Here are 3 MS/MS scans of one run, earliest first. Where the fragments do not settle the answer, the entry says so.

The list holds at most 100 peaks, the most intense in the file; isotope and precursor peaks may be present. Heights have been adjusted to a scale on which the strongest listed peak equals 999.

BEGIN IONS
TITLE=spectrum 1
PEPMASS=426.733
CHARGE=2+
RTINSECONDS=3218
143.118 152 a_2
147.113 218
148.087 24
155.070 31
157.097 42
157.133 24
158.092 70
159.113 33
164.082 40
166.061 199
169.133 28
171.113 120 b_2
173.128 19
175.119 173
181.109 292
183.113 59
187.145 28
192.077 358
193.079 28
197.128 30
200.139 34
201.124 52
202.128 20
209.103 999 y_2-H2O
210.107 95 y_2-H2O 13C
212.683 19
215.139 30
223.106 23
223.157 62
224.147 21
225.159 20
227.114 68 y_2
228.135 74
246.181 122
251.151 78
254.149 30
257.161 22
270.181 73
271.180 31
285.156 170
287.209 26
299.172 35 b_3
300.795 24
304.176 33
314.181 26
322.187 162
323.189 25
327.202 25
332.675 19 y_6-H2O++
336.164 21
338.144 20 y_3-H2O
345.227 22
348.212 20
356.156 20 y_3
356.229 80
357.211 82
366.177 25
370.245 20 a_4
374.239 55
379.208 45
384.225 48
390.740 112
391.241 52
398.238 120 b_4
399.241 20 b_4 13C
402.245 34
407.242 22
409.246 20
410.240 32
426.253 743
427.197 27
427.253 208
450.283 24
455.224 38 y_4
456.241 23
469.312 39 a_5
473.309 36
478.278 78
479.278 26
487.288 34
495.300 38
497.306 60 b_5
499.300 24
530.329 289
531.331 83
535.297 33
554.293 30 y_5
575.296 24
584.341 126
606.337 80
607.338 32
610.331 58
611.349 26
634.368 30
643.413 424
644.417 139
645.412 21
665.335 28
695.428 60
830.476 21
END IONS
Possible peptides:
- GLQVVEHA - 60%
- anything else - 40%

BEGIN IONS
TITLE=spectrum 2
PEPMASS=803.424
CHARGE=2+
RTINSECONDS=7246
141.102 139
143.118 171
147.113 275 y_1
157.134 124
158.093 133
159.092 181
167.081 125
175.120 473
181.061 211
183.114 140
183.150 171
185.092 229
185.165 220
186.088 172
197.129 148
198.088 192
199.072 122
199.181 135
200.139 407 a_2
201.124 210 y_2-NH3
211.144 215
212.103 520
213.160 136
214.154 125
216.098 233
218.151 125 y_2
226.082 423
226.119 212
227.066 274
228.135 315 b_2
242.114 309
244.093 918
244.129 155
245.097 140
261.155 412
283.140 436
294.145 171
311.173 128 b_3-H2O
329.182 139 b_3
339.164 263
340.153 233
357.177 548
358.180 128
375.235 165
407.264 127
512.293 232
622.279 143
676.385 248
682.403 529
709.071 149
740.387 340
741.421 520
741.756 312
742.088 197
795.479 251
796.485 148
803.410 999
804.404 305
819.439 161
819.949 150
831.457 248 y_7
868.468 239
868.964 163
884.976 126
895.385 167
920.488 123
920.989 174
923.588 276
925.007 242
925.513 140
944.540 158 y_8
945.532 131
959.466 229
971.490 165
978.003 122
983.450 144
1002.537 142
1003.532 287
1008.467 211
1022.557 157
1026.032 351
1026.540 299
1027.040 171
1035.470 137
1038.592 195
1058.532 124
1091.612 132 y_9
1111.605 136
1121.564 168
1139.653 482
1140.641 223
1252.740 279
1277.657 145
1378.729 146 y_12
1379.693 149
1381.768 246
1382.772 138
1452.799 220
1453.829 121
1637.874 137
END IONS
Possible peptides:
- NLTDAFLAEVEK(+57.02)AK - 30%
- anything else - 70%

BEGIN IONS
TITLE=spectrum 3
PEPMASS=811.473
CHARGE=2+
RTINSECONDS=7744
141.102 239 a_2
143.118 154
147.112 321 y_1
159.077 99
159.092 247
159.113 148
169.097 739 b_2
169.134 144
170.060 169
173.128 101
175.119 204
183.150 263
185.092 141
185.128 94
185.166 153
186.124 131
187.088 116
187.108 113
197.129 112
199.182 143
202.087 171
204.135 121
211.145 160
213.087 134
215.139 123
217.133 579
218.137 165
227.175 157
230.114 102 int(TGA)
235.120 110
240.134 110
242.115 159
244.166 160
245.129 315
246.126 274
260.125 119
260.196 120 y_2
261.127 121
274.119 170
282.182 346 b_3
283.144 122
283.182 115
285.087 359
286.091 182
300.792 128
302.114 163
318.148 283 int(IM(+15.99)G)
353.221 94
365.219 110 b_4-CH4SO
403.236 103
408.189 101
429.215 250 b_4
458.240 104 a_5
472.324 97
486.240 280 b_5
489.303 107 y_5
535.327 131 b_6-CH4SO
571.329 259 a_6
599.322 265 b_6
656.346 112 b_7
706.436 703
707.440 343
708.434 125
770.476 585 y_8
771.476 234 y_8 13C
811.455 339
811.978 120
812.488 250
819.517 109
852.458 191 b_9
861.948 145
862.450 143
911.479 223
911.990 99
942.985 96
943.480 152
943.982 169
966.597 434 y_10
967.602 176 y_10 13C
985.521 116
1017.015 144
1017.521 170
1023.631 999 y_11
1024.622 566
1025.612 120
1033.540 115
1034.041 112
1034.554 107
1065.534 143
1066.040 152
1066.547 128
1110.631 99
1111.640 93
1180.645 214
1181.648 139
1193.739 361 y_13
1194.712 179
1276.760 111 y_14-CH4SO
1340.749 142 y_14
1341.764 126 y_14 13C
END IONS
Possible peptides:
- PAIM(+15.99)GIGPVPAITGALK - 99%
Modified residues: oxidation on M4; Elemental formula: C74H128N18O20S; Cleavage: one end was not made by the enzyme

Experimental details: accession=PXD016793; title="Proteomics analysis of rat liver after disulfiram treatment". The biological source of the sample is Rattus norvegicus. Experimental condition: strain: Sprague-Dawley; material: liver; treatment: disulfiram; dose: 100 mg/kg body weight; medium: standard diet; time: 12 weeks. The sample was digested using trypsin. Acquisition details: instrument Q Exactive, fragmentation HCD.